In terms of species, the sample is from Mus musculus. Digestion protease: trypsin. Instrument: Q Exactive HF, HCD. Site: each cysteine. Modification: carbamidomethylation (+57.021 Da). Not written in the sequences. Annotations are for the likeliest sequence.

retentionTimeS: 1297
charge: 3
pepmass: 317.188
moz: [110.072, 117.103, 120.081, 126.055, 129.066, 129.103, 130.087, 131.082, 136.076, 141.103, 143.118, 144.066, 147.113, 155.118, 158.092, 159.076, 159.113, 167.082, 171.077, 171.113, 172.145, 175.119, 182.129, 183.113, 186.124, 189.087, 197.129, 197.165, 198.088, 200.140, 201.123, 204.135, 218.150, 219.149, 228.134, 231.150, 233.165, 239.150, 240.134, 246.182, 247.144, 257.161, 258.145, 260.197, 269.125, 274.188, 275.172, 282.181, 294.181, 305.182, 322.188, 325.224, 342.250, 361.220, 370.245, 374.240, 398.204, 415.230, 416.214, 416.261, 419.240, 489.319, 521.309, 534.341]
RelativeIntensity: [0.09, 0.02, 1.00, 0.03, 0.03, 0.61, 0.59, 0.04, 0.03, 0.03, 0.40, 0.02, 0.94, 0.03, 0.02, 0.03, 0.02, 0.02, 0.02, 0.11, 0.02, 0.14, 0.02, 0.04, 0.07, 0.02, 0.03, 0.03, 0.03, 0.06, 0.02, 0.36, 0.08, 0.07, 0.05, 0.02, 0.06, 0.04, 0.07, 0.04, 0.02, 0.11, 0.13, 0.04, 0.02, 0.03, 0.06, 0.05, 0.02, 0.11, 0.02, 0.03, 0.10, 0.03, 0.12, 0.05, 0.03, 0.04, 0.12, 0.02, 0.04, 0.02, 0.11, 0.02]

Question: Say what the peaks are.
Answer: 147.113 y1 | 218.150 y2 | 305.182 y3 | 200.140 b2 | 257.161 b3 | 370.245 b4 | 129.103 y1-H2O | 130.087 y1-NH3 | 201.123 y2-NH3 | 415.230 y4-H2O | 416.214 y4-NH3 | 182.129 b2-H2O | 183.113 b2-NH3 | 239.150 b3-H2O | 240.134 b3-NH3 | 120.081 b3-H2O++ | 172.145 a2 | 342.250 a4 | 129.066 internal-AG | 131.082 internal-SA-CO | 143.118 internal-GI-CO | 159.076 internal-SA | 171.113 internal-GI

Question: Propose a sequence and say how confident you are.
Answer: KAGIFQSAK
Chance of being right: 99%

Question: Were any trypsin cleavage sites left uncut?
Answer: Missed cleavage count: 1; located after K1.

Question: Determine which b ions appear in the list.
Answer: b2, b3 and b4.

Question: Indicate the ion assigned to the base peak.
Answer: m/z: 120.081 | Ion: b3-H2O++ | Description: the first 3 residues (KAG), charge 2+ after loss of water

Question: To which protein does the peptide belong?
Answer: Cytochrome c oxidase subunit 6C (Cox6c, Q9CPQ1), residues 68 to 76.